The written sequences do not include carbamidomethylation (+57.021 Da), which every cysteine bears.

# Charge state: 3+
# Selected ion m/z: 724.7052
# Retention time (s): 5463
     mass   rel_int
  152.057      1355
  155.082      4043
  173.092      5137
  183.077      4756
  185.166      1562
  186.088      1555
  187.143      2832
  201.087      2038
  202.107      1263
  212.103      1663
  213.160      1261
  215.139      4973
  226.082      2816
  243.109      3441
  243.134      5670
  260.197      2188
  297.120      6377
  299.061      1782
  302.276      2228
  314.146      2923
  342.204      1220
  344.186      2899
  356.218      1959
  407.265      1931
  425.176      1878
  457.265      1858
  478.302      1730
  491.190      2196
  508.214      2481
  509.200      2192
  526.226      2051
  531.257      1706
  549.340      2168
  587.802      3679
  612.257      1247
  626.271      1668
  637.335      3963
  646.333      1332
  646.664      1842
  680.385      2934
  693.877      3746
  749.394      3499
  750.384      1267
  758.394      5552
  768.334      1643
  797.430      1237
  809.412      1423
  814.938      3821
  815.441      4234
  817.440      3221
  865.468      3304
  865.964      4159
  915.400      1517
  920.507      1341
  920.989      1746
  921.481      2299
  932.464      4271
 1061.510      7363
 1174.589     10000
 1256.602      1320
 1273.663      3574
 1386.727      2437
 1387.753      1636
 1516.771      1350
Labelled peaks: 260.20 y(2) +LK, 407.27 y(3) +F, 478.30 y(4) +A, 549.34 y(5) +A, 680.39 y(6) +M, 817.44 y(7) +H, 932.46 y(8) +D, 1061.51 y(9) +E, 531.26 y(9) 2+, 1174.59 y(10) +L, 587.80 y(10) 2+, 1273.66 y(11) +V, 637.34 y(11) 2+, 693.88 y(12) 2+ +L, 758.39 y(13) 2+ +E, 814.94 y(14) 2+ +L, 865.47 y(15) 2+ +T, 201.09 b(2) +EA, 749.39 y(13)-H2O 2+, 920.99 y(16)-NH3 2+, 183.08 b(2)-H2O, 297.12 b(3)-H2O, 425.18 b(4)-H2O, 526.23 b(5)-H2O, 173.09 a(2), 185.17 int LV-CO, 186.09 int AN, 187.14 int TL-CO, 213.16 int LV, 215.14 int TL, 243.11 int NQ, 243.13 int LE, 314.15 int ANQ, 342.20 int ELV, 356.22 int LEL, 457.27 int TLEL, 815.44 y(14) 2+ iso1, 865.96 y(15) 2+ iso1
Top hit: EANQTLELVLEDHMAAFLK, confident
Molecular formula: C96H154N24O31S
Calculated mass: 2171.0933 Da
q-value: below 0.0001

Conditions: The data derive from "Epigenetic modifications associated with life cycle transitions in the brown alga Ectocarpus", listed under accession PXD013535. Source species: Ectocarpus siliculosus. The sample: strain: Ec32; material: histones from isolated nuclei; extract: acid-extracted histones, SDS-PAGE gel band, protease digest. Digestion protease: trypsin. Precursors were fragmented using HCD; instrument: Q Exactive HF-X.